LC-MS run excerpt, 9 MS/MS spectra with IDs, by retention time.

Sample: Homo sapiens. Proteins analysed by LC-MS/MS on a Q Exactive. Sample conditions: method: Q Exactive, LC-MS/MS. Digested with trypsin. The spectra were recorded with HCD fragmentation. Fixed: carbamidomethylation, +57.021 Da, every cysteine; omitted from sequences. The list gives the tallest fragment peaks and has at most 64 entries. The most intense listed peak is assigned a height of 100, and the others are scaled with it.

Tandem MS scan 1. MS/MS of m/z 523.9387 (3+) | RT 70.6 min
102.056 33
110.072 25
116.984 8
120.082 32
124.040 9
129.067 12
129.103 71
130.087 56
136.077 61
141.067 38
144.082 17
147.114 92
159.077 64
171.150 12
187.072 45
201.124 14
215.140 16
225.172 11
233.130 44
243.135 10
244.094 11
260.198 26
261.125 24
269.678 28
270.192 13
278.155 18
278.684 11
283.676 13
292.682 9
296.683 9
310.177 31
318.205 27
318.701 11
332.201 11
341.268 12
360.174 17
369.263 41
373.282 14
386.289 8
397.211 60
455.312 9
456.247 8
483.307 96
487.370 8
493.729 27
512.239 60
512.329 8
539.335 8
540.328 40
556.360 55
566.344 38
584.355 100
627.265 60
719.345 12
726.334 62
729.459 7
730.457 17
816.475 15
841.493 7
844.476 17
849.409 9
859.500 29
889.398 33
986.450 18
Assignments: 147.114 y1 +K, 310.177 y2 +Y, 397.211 y3 +S, 512.239 y4 +N[Deamidated], 627.265 y5 +D, 726.334 y6 +V, 889.398 y7 +Y, 986.450 y8 +P, 493.729 y8(2+), 270.192 b2 +RL, 369.263 b3 +V, 483.307 b4 +N, 584.355 b5 +T, 292.682 b5(2+), 844.476 b7 +PY, 129.103 y1-18, 130.087 y1-17, 566.344 b5-18, 283.676 b5-18(2+), 332.201 b6-18(2+), 341.268 a3, 455.312 a4, 556.360 a5, 816.475 a7, 233.130 internal-PY-28, 261.125 internal-PY, 136.077 Imm-Y
Possible peptides: {"RLVNTPYVDN[Deamidated]SYK": "99%"}
Intensity explained: 62% | Species: Homo sapiens

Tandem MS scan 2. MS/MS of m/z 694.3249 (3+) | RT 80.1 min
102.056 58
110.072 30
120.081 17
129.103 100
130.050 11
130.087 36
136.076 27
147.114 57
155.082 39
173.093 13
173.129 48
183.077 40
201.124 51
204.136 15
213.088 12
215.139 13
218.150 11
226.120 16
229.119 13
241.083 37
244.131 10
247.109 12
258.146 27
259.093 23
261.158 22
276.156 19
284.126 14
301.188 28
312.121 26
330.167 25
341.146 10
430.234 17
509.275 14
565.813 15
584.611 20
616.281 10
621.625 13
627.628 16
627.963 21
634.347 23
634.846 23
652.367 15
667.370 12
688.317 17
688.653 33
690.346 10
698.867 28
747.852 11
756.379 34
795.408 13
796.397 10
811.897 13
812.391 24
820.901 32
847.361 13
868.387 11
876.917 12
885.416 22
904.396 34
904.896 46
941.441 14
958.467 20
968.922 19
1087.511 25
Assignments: 147.114 y1 +K, 261.158 y2 +N, 509.275 y8(2+), 565.813 y9(2+) +L, 634.347 y10(2+) +H, 698.867 y11(2+) +E, 756.379 y12(2+) +D, 820.901 y13(2+) +E, 885.416 y14(2+) +E, 183.077 b2 +[Gln->pyro-Glu]-QA, 312.121 b3 +E, 129.103 y1-18, 130.087 y1-17, 244.131 y2-17, 690.346 y11-17(2+), 811.897 y13-18(2+), 812.391 y13-17(2+), 876.917 y14-17(2+), 155.082 a2, 284.126 a3, 688.317 precursor-18(3+), 688.653 precursor-17(3+), 102.056 Imm-E, 110.072 Imm-H, 634.846 y10(2+) 13C
Possible peptides: {"[Gln->pyro-Glu]-QAEEEDEHLERTLEQNK": "99%"}
Intensity explained: 49% | Species: Homo sapiens

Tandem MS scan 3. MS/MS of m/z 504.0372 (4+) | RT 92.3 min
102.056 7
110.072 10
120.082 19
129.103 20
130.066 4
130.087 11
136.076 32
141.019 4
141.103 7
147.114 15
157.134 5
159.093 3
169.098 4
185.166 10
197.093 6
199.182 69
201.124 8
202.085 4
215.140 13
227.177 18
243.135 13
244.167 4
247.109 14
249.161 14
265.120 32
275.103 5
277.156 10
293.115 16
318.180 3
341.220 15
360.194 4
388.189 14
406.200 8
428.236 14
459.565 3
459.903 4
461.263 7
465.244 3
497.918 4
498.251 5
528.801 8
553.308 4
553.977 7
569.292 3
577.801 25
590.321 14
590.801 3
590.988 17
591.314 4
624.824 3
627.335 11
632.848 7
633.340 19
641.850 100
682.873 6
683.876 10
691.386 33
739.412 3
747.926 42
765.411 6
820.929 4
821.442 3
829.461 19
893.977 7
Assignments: 147.114 y1 +K, 528.801 y10(2+), 641.850 y12(2+) +PE, 428.236 y12(3+), 691.386 y13(2+) +V, 747.926 y14(2+) +L, 829.461 y15(2+) +Y, 553.308 y15(3+), 893.977 y16(2+) +E, 227.177 b2 +II, 129.103 y1-18, 130.087 y1-17, 632.848 y12-18(2+), 633.340 y12-17(2+), 682.873 y13-17(2+), 739.412 y14-17(2+), 199.182 a2, 215.140 internal-IE-28, 243.135 internal-IE, 249.161 internal-YL-28, 265.120 internal-EY-28, 275.103 internal-EY-18, 277.156 internal-YL, 293.115 internal-EY, 388.189 internal-IEY-18, 406.200 internal-IEY, 102.056 Imm-E, 136.076 Imm-Y
Possible peptides: {"IIEYLVPERGPERGLGSK": "90%"}
Intensity explained: 68% | Species: Homo sapiens

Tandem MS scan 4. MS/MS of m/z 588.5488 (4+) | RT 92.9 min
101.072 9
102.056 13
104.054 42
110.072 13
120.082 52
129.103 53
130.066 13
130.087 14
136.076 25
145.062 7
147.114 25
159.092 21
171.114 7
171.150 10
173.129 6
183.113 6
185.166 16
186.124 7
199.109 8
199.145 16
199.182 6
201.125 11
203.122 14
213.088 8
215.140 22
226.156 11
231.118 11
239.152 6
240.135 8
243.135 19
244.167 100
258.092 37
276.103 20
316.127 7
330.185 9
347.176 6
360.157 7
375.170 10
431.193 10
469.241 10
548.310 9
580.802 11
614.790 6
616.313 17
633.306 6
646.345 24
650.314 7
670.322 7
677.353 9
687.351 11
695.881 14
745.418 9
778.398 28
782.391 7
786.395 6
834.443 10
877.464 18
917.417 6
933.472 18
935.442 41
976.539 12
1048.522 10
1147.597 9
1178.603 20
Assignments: 147.114 y1 +K, 548.310 y5, 677.353 y6 +E, 778.398 y7 +T, 877.464 y8 +V, 976.539 y9 +V, 782.391 y14(2+), 469.241 b4, 616.313 b5 +F, 687.351 b6 +A, 129.103 y1-18, 130.087 y1-17, 239.152 b2-18, 240.135 b2-17, 670.322 b6-17, 614.790 b11-18(2+), 360.157 internal-PDF, 431.193 internal-PDFA, 101.072 Imm-Q, 102.056 Imm-E, 120.082 Imm-F, 159.092 Imm-W
Possible peptides: {"KQPDFATSGQWEVVTESEGKK": "99%"}
Intensity explained: 35% | Species: Homo sapiens

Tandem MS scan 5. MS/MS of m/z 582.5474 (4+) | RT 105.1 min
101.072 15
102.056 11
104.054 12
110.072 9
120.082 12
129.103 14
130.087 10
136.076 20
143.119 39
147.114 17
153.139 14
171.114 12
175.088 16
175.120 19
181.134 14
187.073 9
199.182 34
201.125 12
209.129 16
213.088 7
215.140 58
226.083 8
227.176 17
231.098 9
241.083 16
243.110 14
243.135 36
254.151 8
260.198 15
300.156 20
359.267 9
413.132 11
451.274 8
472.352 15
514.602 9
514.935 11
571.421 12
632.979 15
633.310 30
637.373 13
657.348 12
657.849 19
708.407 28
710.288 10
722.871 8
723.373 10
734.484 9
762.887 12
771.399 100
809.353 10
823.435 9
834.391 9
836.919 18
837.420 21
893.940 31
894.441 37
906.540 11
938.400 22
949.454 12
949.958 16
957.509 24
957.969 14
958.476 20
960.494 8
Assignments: 175.120 y1 +R, 637.373 y5, 708.407 y6 +A, 823.435 y7 +D, 960.494 y8 +H, 722.871 y12(2+), 771.399 y13(2+) +P, 514.602 y13(3+), 836.919 y14(2+) +M, 893.940 y15(2+) +N, 957.969 y16(2+) +Q, 243.135 b2 +IE, 300.156 b3 +G, 762.887 y13-17(2+), 949.454 y16-17(2+), 215.140 a2, 101.072 Imm-Q, 102.056 Imm-E, 104.054 Imm-M, 110.072 Imm-H, 136.076 Imm-Y, 514.935 y13(3+) 13C, 723.373 y12(2+) 13C, 837.420 y14(2+) 13C, 894.441 y15(2+) 13C, 949.958 y16-17(2+) 13C, 958.476 y16(2+) 13C
Possible peptides: {"IEGIQNMPNVRDHDASVYLR": "99%"}
Intensity explained: 52% | Species: Homo sapiens

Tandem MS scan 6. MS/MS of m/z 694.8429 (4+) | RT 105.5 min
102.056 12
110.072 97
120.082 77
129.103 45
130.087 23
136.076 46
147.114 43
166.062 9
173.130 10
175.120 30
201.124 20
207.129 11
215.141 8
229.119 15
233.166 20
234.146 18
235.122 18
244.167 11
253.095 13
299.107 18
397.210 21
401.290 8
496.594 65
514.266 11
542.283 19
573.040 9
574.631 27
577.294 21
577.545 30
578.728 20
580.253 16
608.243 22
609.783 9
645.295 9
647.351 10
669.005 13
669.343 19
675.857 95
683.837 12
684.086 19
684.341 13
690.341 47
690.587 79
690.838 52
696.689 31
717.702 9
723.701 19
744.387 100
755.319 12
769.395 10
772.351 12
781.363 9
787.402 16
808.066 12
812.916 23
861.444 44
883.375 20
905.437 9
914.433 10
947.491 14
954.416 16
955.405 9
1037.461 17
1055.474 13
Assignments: 175.120 y1 +R, 401.290 y3 +LL, 647.351 y10(2+), 675.857 y11(2+) +G, 744.387 y12(2+) +H, 496.594 y12(3+), 812.916 y13(2+) +H, 542.283 y13(3+), 861.444 y14(2+) +P, 574.631 y14(3+), 947.491 y16(2+) +AT, 723.701 y18(3+) +FQ, 769.395 y19(3+) +H, 608.243 b5, 755.319 b6 +F, 883.375 b7 +Q, 954.416 b8 +A, 1055.474 b9 +T, 645.295 b11(2+) +PH, 1037.461 b9-18, 580.253 a5, 690.341 precursor-18(4+), 690.587 precursor-17(4+), 201.124 internal-LD-28, 229.119 internal-LD, 235.122 internal-PH, 253.095 internal-DH, 102.056 Imm-E, 110.072 Imm-H, 120.082 Imm-F, 136.076 Imm-Y, 690.838 precursor-17(4+) 13C
Possible peptides: {"[Gln->pyro-Glu]-QMLDHFQATPHHGVYSREEELLR": "99%"}
Intensity explained: 67% | Species: Homo sapiens

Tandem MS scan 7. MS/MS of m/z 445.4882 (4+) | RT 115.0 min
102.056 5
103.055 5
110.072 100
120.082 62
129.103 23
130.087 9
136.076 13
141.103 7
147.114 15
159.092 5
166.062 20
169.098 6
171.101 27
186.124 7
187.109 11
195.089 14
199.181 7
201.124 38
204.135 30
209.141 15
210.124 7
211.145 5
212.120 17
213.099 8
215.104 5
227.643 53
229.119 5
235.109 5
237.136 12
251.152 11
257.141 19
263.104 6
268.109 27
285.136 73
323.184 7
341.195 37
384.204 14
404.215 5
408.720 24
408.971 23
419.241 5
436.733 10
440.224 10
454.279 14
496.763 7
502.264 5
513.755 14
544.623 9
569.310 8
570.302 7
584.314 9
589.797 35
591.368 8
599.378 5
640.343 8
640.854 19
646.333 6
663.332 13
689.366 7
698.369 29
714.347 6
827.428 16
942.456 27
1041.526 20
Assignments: 147.114 y1 +K, 204.135 y2 +G, 341.195 y3 +H, 171.101 y3(2+), 454.279 y4 +L, 227.643 y4(2+), 569.310 y5 +D, 640.343 y6 +A, 584.314 y10(2+), 640.854 y11(2+) +L, 698.369 y12(2+) +D, 544.623 y14(3+) +HV, 408.720 y14(4+), 285.136 b2 +FH, 384.204 b3 +V, 513.755 b8(2+), 570.302 b9(2+) +L, 404.215 b10(3+) +A, 663.332 b11(2+) +D, 129.103 y1-18, 130.087 y1-17, 186.124 y2-18, 187.109 y2-17, 323.184 y3-18, 689.366 y12-18(2+), 257.141 a2, 195.089 internal-HG, 201.124 internal-DL-28, 209.141 internal-HV-28, 215.104 internal-VD, 229.119 internal-DL, 237.136 internal-HV, 251.152 internal-LH, 102.056 Imm-E, 110.072 Imm-H, 120.082 Imm-F, 408.971 y14(4+) 13C
Possible peptides: {"FHVDLERELADLHGK": "99%"}
Intensity explained: 72% | Species: Homo sapiens

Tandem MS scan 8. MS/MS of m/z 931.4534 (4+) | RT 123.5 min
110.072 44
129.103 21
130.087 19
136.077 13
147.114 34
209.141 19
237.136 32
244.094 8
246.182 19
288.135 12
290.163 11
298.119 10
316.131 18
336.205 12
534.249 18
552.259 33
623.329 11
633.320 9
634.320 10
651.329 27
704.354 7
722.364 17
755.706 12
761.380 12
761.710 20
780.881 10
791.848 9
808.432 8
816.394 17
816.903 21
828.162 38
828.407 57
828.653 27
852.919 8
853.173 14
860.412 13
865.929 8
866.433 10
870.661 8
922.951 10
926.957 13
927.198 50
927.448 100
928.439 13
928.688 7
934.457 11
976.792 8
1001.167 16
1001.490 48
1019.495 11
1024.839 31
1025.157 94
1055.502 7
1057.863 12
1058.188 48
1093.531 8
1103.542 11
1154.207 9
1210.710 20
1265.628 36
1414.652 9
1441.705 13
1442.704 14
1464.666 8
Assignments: 147.114 y1 +K, 246.182 y2 +V, 1093.531 y10, 1441.705 y13 +HPN, 860.412 y22(3+), 1001.167 y26(3+), 1024.839 y27(3+) +A, 1057.863 y28(3+) +V, 1103.542 y29(3+) +H, 316.131 b2 +EW, 552.259 b4 +VH, 651.329 b5 +V, 722.364 b6 +A, 623.329 b11(2+), 761.380 b19(3+), 129.103 y1-18, 130.087 y1-17, 298.119 b2-18, 534.249 b4-18, 633.320 b5-18, 704.354 b6-18, 288.135 a2, 926.957 precursor-18(4+), 927.198 precursor-17(4+), 336.205 internal-VHV, 110.072 Imm-H, 136.077 Imm-Y, 761.710 b19(3+) 13C, 927.448 precursor-17(4+) 13C, 1442.704 y13 13C
Possible peptides: {"EWVHVAPLPDTYRGPYREDHPNPAMAYANEVK": "90%"}
Intensity explained: 49% | Species: Homo sapiens

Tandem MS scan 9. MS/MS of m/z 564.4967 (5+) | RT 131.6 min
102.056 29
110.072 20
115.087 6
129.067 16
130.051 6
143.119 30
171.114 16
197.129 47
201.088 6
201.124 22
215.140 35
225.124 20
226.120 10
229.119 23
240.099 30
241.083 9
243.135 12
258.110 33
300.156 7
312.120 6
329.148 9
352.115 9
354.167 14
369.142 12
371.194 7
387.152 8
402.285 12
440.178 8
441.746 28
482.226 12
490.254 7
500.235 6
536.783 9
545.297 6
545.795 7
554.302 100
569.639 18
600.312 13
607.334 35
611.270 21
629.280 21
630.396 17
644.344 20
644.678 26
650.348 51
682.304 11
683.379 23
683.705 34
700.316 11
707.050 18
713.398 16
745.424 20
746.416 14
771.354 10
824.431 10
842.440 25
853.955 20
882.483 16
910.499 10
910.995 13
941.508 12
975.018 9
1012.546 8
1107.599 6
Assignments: 402.285 y3 +RVK, 630.396 y5 +LD, 745.424 y6 +D, 882.483 y7 +H, 441.746 y7(2+), 1107.599 y9 +PQ, 554.302 y9(2+), 746.416 y12(2+) +LRD, 853.955 y14(2+) +SQ, 569.639 y14(3+), 910.499 y15(2+) +L, 607.334 y15(3+), 975.018 y16(2+) +E, 650.348 y16(3+), 707.050 y18(3+) +AV, 243.135 b2 +EI, 500.235 b4 +EQ, 629.280 b5 +E, 700.316 b6 +A, 771.354 b7 +A, 545.297 y9-18(2+), 225.124 b2-18, 354.167 b3-18, 482.226 b4-18, 611.270 b5-18, 682.304 b6-18, 102.056 a1, 215.140 a2, 143.119 internal-AV-28, 171.114 internal-AV, 201.088 internal-EA, 201.124 internal-LS, 226.120 internal-PQ, 229.119 internal-VE, 240.099 internal-EQ-18, 258.110 internal-EQ, 300.156 internal-AVE, 329.148 internal-QEA, 369.142 internal-EQE-18, 371.194 internal-IEQ, 387.152 internal-EQE, 110.072 Imm-H, 545.795 y9-18(2+) 13C, 910.995 y15(2+) 13C
Possible peptides: {"EIEQEAAVELSQLRDPQHDLDRVK": "90%"}
Intensity explained: 73%